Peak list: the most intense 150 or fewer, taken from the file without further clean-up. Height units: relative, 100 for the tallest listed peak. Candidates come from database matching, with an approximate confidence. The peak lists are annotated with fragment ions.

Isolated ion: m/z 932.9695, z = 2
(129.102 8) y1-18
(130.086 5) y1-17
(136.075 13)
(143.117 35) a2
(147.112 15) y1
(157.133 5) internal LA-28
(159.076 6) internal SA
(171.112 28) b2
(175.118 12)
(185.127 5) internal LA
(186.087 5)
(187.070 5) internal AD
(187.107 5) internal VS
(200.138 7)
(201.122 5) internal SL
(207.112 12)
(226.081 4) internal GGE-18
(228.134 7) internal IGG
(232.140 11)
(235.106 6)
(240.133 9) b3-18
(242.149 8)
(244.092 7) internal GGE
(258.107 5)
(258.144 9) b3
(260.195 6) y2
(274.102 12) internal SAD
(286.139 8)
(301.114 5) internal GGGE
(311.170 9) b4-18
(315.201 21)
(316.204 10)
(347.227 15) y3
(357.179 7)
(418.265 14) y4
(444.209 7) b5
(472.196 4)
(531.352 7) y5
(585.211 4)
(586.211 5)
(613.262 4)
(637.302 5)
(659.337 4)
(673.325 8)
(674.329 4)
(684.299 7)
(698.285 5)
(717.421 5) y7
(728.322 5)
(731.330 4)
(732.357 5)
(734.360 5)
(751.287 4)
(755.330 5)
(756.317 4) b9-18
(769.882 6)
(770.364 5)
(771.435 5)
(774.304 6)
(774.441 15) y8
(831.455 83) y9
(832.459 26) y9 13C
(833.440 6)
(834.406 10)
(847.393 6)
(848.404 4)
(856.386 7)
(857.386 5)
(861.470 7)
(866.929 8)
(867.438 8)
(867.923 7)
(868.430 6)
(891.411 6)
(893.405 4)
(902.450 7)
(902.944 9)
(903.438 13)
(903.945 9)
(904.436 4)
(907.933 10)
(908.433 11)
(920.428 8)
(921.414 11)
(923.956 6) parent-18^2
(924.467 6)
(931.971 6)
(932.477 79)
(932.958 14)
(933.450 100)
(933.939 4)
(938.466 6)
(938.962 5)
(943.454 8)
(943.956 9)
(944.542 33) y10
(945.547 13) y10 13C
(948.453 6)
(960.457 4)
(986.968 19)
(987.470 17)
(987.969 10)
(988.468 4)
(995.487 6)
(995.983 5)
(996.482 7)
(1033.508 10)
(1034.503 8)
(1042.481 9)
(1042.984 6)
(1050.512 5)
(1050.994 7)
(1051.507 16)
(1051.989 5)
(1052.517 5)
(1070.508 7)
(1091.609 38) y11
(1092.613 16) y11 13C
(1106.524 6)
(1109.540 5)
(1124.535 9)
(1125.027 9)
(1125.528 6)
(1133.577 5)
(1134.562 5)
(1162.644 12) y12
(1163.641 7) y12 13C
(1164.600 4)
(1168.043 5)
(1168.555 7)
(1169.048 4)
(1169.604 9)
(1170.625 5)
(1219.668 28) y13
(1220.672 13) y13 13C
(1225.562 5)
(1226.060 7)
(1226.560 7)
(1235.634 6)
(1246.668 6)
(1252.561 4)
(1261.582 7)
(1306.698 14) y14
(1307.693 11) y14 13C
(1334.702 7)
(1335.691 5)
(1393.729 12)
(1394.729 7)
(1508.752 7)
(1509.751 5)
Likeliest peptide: AVSADS[+27.9949]SGAFIGGGELASLK (0.45); AVS[+27.9949]ADSSGAFIGGGELASLK (0.30); AVSADSS[+27.9949]GAFIGGGELASLK (0.05)
Too few site-determining ions to place the modification firmly.
Measured neutral mass: 1863.924 Da

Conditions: The sample: organism: Synechococcus; treatment: cyanophage infection. The protease here was trypsin. Note that the data were acquired on Q Exactive with HCD fragmentation.